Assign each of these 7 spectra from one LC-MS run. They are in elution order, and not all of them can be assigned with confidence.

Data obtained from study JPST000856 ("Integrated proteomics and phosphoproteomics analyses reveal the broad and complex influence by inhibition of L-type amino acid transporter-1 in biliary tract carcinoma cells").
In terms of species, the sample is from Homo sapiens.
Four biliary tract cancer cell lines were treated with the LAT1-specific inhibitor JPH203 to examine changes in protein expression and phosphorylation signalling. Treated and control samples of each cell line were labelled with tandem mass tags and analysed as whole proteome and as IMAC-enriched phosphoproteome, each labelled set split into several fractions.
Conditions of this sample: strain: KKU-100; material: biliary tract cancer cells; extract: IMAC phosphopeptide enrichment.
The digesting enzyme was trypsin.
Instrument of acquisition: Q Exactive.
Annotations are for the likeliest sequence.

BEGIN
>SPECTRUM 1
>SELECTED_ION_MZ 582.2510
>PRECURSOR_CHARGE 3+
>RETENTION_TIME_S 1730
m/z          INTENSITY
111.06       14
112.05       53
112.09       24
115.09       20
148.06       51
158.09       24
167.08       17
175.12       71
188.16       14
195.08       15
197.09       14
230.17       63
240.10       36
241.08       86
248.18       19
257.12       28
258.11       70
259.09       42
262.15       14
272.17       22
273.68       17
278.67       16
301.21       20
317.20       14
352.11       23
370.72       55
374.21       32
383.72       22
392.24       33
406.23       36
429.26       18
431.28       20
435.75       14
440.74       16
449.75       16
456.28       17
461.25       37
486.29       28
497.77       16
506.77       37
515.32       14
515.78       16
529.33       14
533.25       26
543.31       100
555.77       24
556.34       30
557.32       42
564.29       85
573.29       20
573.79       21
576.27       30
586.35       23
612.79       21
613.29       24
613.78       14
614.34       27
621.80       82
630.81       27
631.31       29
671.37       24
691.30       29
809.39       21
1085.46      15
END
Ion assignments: 175.12: y1 +R, 262.15: y2 +S, 461.25: y4 +AQ, 576.27: y5 +D, 691.30: y6 +D, 301.21: b1 +(tmt)-A, 429.26: b3 +AG, 486.29: b4 +G, 543.31: b5 +G, 614.34: b6 +A, 671.37: b7 +G, 158.09: y1-NH3, 515.32: a5, 586.35: a6, 112.09: immonium R-NH3, 230.17: cleaved tag
Possible peptides: {"(tmt)-AAGGGAGSS(ph)EDDAQSR": "low, 60%", "(tmt)-AAGGGAGS(ph)SEDDAQSR": "low, 40%"}
Too few site-determining ions to place the modification firmly.
Neutral mass: 1743.731 Da

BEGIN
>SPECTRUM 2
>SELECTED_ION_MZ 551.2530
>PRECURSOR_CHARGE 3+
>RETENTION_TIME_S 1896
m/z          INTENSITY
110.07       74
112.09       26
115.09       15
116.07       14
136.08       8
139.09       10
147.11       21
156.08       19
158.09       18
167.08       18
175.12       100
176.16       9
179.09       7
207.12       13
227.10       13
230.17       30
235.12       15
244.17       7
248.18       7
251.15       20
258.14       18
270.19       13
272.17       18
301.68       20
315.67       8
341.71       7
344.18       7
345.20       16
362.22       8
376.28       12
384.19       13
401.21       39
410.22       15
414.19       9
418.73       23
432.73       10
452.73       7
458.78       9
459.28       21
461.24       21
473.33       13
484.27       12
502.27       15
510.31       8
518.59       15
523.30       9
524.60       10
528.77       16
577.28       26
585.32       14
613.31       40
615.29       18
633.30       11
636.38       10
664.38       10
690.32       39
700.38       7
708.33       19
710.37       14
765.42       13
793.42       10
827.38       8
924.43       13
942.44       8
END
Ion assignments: 175.12: y1 +R, 401.21: y3 +PE, 345.20: b1 +(tmt)-D, 251.15: b2 2+ +R, 315.67: b3 2+ +E, 432.73: b5 2+ +PH, 461.24: b6 2+ +G, 158.09: y1-NH3, 384.19: y3-NH3, 633.30: y5-H3PO4, 690.32: y6-H3PO4, 827.38: y7-H3PO4, 414.19: y7-H3PO4 2+, 924.43: y8-H3PO4, 484.27: b2-NH3, 613.31: b3-NH3, 710.37: b4-NH3, 452.73: b6-NH3 2+, 577.28: b8-H3PO4 2+, 518.59: p-H3PO4 3+, 207.12: internal PH-CO, 227.10: internal EP, 235.12: internal PH, 110.07: immonium H, 112.09: immonium R-NH3, 136.08: immonium Y, 230.17: cleaved tag
Possible peptides: {"(tmt)-DREPHGYS(ph)PER": "very high, 99%"}
Chemical formula: C64[13C]4H104N20[15N]O25P
Calculated mass: 1650.7354 Da
Bond coverage: 7 of 10
Neutral mass: 1650.737 Da
Order not shown by the fragments: P4-H5, Y7-S8, P9-E10

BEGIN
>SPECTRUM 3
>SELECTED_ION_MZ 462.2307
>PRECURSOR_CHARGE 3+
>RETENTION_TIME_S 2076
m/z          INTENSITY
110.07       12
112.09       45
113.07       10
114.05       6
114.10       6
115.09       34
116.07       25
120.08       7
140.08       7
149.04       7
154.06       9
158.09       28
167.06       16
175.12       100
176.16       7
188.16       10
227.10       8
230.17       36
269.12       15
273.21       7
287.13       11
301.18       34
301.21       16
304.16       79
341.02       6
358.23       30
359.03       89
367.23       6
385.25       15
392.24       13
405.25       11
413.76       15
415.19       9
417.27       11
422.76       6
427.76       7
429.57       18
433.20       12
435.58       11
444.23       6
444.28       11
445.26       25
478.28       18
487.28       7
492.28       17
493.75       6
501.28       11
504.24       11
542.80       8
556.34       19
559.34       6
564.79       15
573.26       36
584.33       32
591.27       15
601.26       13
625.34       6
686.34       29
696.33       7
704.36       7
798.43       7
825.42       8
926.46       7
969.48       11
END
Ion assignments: 175.12: y1 +R, 304.16: y2 +E, 433.20: y3 +E, 504.24: y4 +A, 301.21: b1 +(tmt)-A, 358.23: b2 +G, 445.26: b3 +S, 301.18: b4 2+ +R, 158.09: y1-NH3, 287.13: y2-NH3, 415.19: y3-H2O, 573.26: y5-H3PO4, 686.34: y6-H3PO4, 493.75: y9-H3PO4 2+, 584.33: b4-NH3, 392.24: b6-H3PO4 2+, 427.76: b7-H3PO4 2+, 492.28: b8-H3PO4 2+, 273.21: a1, 417.27: a3, 429.57: p-H3PO4 3+, 112.09: immonium R-NH3, 230.17: cleaved tag
Possible peptides: {"(tmt)-AGSRLS(ph)AEER": "high, 95%"}
Chemical formula: C50[13C]4H95N17[15N]O22P
Calculated mass: 1383.6710 Da
Bond coverage: 8 of 9
Neutral mass: 1383.670 Da
Order not shown by the fragments: L5-S6

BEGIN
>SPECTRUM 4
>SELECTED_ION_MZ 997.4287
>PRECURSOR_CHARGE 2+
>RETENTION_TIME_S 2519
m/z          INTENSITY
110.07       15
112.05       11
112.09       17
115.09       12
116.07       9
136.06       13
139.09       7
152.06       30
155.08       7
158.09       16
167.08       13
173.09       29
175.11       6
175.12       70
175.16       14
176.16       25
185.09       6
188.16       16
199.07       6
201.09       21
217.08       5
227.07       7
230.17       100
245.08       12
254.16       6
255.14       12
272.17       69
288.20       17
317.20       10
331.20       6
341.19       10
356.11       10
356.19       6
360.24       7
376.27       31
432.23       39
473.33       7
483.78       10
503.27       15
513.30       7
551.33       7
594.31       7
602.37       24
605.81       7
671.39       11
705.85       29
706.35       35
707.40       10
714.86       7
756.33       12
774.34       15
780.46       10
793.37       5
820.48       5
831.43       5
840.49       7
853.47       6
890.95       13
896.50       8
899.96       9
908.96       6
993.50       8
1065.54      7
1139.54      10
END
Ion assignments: 376.27: y1 +K(tmt), 602.37: y3 +PE, 317.20: b1 +(tmt)-S, 432.23: b2 +D, 503.27: b3 +A, 671.39: y4-H3PO4, 896.50: y7-H3PO4, 774.34: b6-H3PO4, 230.17: cleaved tag
Possible peptides: {"(tmt)-SDASS(ph)DQGPAS(ph)PEK(tmt)": "low, 60%", "(tmt)-SDAS(ph)SDQGPAS(ph)PEK(tmt)": "low, 40%"}
Too few site-determining ions to place the modification firmly.
Neutral mass: 1992.843 Da

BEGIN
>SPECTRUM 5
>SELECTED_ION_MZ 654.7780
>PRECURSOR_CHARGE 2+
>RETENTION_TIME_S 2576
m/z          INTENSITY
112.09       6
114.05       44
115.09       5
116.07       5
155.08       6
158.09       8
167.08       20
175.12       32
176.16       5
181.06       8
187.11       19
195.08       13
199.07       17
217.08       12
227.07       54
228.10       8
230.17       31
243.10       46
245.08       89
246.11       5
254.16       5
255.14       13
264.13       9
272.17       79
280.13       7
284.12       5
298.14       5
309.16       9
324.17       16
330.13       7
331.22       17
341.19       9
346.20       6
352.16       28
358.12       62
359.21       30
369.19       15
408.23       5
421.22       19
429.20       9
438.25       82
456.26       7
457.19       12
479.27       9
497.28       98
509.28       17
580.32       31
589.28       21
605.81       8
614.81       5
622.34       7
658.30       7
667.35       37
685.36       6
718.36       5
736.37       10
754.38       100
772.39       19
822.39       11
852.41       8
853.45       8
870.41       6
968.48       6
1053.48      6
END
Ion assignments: 175.12: y1 +R, 272.17: y2 +P, 114.05: b1 +(ac)-A, 243.10: b2 +E, 358.12: b3 +D, 457.19: b4 +V, 158.09: y1-NH3, 254.16: y2-H2O, 255.14: y2-NH3, 341.19: y3-H3PO4, 438.25: y4-H3PO4, 509.28: y5-H3PO4, 580.32: y6-H3PO4, 667.35: y7-H3PO4, 754.38: y8-H3PO4, 853.45: y9-H3PO4, 968.48: y10-H3PO4, 330.13: a3, 429.20: a4, 187.11: internal VS, 217.08: internal ED-CO, 227.07: internal ED-H2O, 228.10: internal SSA-H2O, 245.08: internal ED, 246.11: internal SSA, 112.09: immonium R-NH3
Possible peptides: {"(ac)-AEDVSSAAPS(ph)PR": "very high, 99%"}
Chemical formula: C50H82N15O24P
Calculated mass: 1307.5395 Da
Bond coverage: 6 of 11
Neutral mass: 1307.541 Da
Order not shown by the fragments: S5-S10

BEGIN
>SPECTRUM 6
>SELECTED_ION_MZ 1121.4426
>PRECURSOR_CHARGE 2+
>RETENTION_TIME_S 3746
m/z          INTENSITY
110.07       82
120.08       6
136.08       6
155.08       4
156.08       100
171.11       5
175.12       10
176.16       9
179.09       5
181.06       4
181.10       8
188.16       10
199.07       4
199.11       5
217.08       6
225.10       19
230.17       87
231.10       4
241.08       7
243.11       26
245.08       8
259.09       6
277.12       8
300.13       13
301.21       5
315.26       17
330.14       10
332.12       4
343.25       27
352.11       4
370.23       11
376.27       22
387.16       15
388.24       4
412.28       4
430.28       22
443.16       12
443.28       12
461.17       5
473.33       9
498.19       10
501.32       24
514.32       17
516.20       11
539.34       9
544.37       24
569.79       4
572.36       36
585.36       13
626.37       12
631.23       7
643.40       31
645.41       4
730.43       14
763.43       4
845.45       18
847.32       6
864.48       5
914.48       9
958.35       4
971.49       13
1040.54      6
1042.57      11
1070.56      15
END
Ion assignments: 156.08: y1 +H, 243.11: y2 +S, 330.14: y3 +S, 387.16: y4 +G, 516.20: y5 +E, 631.23: y6 +D, 343.25: b1 +(tmt)-I, 430.28: b2 +S, 501.32: b3 +A, 572.36: b4 +A, 643.40: b5 +A, 730.43: b6 +S, 845.45: b7 +D, 225.10: y2-H2O, 498.19: y5-H2O, 847.32: y8-H3PO4, 412.28: b2-H2O, 914.48: b8-H3PO4, 971.49: b9-H3PO4, 1070.56: b10-H3PO4, 315.26: a1, 473.33: a3, 544.37: a4, 217.08: internal DE-CO, 245.08: internal DE, 110.07: immonium H, 120.08: immonium F, 230.17: cleaved tag
Possible peptides: {"(tmt)-ISAAASDS(ph)GVES(ph)FDEGSSH": "very high, 99%"}
Chemical formula: C83[13C]4H135N22[15N]O42P2
Calculated mass: 2240.8715 Da
Bond coverage: 13 of 18
Neutral mass: 2240.871 Da
Order not shown by the fragments: S8-F13

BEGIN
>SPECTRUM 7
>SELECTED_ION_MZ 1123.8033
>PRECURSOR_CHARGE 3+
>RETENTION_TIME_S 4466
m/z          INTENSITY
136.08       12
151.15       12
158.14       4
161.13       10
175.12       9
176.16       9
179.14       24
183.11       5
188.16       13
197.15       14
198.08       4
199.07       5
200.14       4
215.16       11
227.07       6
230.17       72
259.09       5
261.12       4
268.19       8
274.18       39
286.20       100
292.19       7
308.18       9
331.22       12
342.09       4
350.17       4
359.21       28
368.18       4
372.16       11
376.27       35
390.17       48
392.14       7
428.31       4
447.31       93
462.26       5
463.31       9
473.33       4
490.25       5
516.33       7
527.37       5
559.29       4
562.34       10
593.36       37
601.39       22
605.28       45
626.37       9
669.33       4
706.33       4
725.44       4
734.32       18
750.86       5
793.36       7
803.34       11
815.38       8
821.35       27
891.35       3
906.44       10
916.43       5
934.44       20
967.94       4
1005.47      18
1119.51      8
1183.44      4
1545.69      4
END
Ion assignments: 376.27: y1 +K(tmt), 447.31: y2 +A, 359.21: b1 +(tmt)-E, 490.25: b2 +M, 605.28: b3 +D, 734.32: b4 +E, 821.35: b5 +S, 934.44: b6 +L, 1005.47: b7 +A, 1119.51: b8 +N, 803.34: b5-H2O, 916.43: b6-H2O, 1545.69: b12-H3PO4, 331.22: a1, 462.26: a2, 706.33: a4, 793.36: a5, 906.44: a6, 136.08: immonium Y, 230.17: cleaved tag
Possible peptides: {"(tmt)-EMDESLANLS(ph)EDEYY(ph)SEEERNAK(tmt)": "very low, 35%", "(tmt)-EMDESLANLS(ph)EDEY(ph)YSEEERNAK(tmt)": "very low, 20%", "(tmt)-EMDESLANLSEDEYY(ph)S(ph)EEERNAK(tmt)": "very low, 10%", "(tmt)-EMDESLANLSEDEY(ph)YS(ph)EEERNAK(tmt)": "very low, 10%"}
Too few site-determining ions to place the modification firmly.
Neutral mass: 3368.388 Da